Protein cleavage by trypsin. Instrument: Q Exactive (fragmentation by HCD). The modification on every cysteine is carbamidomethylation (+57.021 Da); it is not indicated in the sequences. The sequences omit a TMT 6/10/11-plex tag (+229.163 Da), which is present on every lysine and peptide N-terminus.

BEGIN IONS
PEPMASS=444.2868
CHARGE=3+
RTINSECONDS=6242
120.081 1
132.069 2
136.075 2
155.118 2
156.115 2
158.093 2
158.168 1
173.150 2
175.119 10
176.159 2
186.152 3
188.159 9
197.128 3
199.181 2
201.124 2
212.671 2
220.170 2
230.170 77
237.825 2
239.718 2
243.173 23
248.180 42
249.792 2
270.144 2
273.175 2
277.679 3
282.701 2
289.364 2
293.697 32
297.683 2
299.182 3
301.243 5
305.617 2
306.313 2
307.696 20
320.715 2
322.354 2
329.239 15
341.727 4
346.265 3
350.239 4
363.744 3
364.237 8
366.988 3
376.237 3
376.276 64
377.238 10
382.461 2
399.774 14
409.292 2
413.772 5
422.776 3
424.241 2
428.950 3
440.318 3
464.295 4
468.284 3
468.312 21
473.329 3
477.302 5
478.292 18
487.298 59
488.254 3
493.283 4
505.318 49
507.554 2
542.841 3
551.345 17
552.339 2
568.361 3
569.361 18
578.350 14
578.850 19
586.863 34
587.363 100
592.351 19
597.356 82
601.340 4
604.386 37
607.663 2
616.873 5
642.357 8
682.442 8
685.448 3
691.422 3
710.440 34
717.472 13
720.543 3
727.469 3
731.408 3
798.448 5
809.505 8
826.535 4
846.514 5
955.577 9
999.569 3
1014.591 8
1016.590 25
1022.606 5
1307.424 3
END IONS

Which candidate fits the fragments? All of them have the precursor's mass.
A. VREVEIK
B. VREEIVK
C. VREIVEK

C fits best. Matched b and y fragment ions: 8 for A, 8 for B and 14 for C.

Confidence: 0.90
Runners-up: VRELVEK (0.05)
Assigned peaks for the first candidate:
230.170  whole tag
243.173  b2++
299.182  b3-NH3++
301.243  a1
307.696  b3++
329.239  b1
364.237  b4++
376.276  y1
413.772  b5++
468.312  b2-NH3
478.292  b6++
505.318  y2
587.363  y3-NH3
597.356  b3-NH3
604.386  y3
710.440  b4-NH3
717.472  y4
727.469  b4
809.505  b5-NH3
826.535  b5
846.514  y5
955.577  b6